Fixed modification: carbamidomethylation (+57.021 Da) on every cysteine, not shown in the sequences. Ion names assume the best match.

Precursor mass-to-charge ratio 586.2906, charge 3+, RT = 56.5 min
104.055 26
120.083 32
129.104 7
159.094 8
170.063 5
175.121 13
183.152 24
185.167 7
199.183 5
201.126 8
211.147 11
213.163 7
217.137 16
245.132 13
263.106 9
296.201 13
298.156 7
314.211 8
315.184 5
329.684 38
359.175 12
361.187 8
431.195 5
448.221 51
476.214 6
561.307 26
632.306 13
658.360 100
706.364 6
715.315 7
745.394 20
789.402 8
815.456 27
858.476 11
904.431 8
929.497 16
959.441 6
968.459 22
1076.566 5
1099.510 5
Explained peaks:
| m/z | ion |
|---|---|
| 175.121 | y1 +R |
| 361.187 | y3 +GE |
| 448.221 | y4 +S |
| 561.307 | y5 +I |
| 658.360 | y6 +P |
| 329.684 | y6^2 |
| 789.402 | y7 +M |
| 904.431 | y8 +D |
| 315.184 | b2 +WK |
| 706.364 | b5 +YDL |
| 968.459 | b7 +FD |
| 1099.510 | b8 +M |
| 431.195 | y4-17 |
| 298.156 | b2-17 |
| 183.152 | int(PI-28) |
| 201.126 | int(IS) |
| 211.147 | int(PI) |
| 263.106 | int(FD) |
| 104.055 | immonium M |
| 120.083 | immonium F |
| 159.094 | immonium W |
Peptide call: WKYDLFDMPISGER
Posterior probability: 0.99
Modified residues: none | Molecular formula: C81H117N19O23S | Calculated mass: 1755.8290 Da | Share of listed intensity explained: 67% | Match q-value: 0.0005

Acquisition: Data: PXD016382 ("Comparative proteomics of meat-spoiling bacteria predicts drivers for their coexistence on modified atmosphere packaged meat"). The peptides result from digestion with trypsin. Acquisition details: instrument Q Exactive HF-X, fragmentation HCD.